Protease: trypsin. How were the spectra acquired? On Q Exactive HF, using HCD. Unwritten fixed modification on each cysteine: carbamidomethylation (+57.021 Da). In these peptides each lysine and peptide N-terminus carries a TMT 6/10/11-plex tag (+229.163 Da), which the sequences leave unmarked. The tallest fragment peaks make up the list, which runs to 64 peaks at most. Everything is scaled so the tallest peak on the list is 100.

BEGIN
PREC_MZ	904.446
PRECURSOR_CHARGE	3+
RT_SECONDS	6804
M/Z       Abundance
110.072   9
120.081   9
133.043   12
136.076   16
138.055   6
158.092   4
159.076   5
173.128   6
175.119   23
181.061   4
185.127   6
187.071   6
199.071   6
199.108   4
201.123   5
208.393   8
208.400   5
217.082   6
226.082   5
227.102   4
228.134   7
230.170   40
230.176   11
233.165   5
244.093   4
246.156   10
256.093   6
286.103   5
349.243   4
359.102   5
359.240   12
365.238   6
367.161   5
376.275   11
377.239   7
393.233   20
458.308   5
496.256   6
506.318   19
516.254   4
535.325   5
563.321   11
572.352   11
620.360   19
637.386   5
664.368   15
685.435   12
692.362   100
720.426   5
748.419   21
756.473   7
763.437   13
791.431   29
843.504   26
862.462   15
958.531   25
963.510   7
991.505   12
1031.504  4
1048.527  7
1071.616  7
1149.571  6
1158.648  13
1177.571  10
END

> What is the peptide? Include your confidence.
YLNQNEGECSESLDSALNVLAR (prob. 99%)

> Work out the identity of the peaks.
mz,ion
133.043,imm C(cam)
136.076,imm Y
158.092,y1-NH3
159.076,internal-SA
173.128,internal-SL-CO
175.119,y1
185.127,internal-AL
187.071,internal-EG
199.071,internal-SE-H2O
201.123,internal-SL
217.082,internal-SE
226.082,internal-NE-H2O
228.134,internal-LN
230.170,whole tag
244.093,internal-NE
246.156,y2
359.240,y3
365.238,a1
393.233,b1
458.308,y4
506.318,b2
572.352,y5
620.360,b3
685.435,y6
720.426,a4
748.419,b4
756.473,y7
843.504,y8
862.462,b5
958.531,y9
963.510,a6
991.505,b6
1031.504,b7-NH3
1048.527,b7
1071.616,y10
1149.571,a8
1158.648,y11
1177.571,b8

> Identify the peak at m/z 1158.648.
m/z 1158.648 represents y11, namely the last 11 residues (SLDSALNVLAR), charge 1+.

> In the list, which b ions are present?
b1, b2, b3, b4, b5, b6, b7 and b8.